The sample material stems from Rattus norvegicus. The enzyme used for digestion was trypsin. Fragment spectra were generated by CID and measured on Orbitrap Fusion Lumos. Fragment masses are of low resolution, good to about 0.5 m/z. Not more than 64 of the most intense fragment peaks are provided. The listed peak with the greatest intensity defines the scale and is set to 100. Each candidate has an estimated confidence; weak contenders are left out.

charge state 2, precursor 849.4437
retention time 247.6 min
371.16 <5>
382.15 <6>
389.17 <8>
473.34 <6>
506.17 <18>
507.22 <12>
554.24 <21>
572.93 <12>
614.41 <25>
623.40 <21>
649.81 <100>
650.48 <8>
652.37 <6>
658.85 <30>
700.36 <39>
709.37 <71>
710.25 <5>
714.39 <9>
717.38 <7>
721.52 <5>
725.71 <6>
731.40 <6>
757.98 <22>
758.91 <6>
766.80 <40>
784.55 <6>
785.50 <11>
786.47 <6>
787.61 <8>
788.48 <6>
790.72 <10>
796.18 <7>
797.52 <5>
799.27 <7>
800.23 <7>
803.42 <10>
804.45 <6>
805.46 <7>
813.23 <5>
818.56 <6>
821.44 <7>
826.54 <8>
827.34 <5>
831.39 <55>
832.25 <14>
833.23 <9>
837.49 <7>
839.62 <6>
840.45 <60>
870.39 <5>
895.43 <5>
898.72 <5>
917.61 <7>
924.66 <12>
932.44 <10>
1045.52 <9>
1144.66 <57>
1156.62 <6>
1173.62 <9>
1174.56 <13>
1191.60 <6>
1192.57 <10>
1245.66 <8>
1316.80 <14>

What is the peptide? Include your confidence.
  [TMT6plex]-AEPLYELVTATDF (secure)

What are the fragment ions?
m/z 382.15: y3
m/z 554.24: y5
m/z 623.40: b4-NH3
m/z 785.50: b5-H2O
m/z 786.47: b5-H2O 13C
m/z 803.42: b5
m/z 804.45: b5 13C
m/z 840.45: prec-H2O^2+
m/z 895.43: y8
m/z 932.44: b6
m/z 1045.52: b7
m/z 1144.66: b8
m/z 1245.66: b9
m/z 1316.80: b10